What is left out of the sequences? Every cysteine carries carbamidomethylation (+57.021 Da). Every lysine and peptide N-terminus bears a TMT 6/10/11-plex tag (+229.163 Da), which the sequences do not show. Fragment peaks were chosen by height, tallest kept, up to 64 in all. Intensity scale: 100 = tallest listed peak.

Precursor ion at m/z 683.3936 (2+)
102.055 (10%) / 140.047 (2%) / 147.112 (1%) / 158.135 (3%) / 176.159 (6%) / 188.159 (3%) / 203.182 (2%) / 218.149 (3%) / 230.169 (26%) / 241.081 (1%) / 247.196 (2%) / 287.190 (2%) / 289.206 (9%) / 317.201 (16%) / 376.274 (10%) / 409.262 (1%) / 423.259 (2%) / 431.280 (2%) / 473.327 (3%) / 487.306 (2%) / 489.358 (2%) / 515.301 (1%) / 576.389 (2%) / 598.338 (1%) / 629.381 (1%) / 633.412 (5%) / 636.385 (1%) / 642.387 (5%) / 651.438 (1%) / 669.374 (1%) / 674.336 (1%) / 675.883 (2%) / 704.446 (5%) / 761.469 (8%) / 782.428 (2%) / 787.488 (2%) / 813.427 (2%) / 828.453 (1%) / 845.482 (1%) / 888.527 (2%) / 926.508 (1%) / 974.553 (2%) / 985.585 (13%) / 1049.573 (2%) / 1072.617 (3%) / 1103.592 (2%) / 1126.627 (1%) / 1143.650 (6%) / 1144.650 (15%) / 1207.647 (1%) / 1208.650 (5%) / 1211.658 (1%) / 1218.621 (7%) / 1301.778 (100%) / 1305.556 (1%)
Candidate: SPTM[+15.9949]AGSIK, probability 99%
Mass error: -0.9 ppm | Share of listed intensity explained: 33% | Cleavages seen: 7 of 8 | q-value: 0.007 | From protein: L-fucose kinase (NEMVEDRAFT_v1g168454, A7SAS0) | Protein positions: 1000-1008 | Organism: Nematostella vectensis | Observed mass: 1364.773 Da | Order not shown by the fragments: P2-T3
Ions assigned: 230.17 whole tag; 317.20 b1; 985.59 y8-CH4SO; 376.27 y1; 289.21 a1; 633.41 y4; 704.45 y5; 787.49 y6-CH4SO; 489.36 y2; 1049.57 y8; 888.53 y7-CH4SO; 813.43 b7-CH4SO; 487.31 a3; 576.39 y3; 598.34 b4-CH4SO; 515.30 b3; 926.51 b8-CH4SO; 669.37 b5-CH4SO

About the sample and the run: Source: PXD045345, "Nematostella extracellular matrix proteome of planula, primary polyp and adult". The sample is from Nematostella vectensis. Conditions of this sample: material: decellularized mesoglea (extracellular matrix). Proteins were digested with trypsin. The spectra were recorded on Q Exactive.